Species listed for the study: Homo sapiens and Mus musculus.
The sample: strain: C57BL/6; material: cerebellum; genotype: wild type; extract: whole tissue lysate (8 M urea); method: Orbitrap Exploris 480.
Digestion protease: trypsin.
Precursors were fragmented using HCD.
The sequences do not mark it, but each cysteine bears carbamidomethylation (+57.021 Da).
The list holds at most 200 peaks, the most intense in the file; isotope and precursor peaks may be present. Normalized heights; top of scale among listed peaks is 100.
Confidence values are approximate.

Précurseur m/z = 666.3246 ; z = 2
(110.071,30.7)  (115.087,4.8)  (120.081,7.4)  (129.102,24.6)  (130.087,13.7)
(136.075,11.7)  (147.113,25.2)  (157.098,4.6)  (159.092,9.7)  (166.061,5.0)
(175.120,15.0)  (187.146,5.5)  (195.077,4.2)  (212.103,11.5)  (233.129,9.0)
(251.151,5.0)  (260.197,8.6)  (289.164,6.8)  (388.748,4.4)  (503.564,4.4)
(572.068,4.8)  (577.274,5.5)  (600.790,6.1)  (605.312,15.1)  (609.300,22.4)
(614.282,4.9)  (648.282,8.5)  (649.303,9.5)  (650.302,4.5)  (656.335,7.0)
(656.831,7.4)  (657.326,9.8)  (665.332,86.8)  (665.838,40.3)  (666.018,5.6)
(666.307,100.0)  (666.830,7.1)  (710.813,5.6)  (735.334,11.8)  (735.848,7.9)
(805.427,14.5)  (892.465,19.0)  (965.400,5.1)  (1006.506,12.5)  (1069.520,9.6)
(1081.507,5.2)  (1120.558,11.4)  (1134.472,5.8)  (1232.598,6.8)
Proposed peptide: NPNNSSLSEEIK, probability 99%
Modified residues: none; Precursor mass error: -1.4 ppm; Matched intensity: 30%; Bonds covered: 8 of 11; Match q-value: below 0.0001
Marked peaks:
129.102  y1-H2O+
130.087  y1-NH3+
147.113  y1+
195.077  b2-NH3+
212.103  b2+
260.197  y2+
600.790  y11-NH3++
605.312  y5+
609.300  y11++
657.326  precursor-H2O++
805.427  y7+
892.465  y8+
1006.506  y9+
1120.558  y10+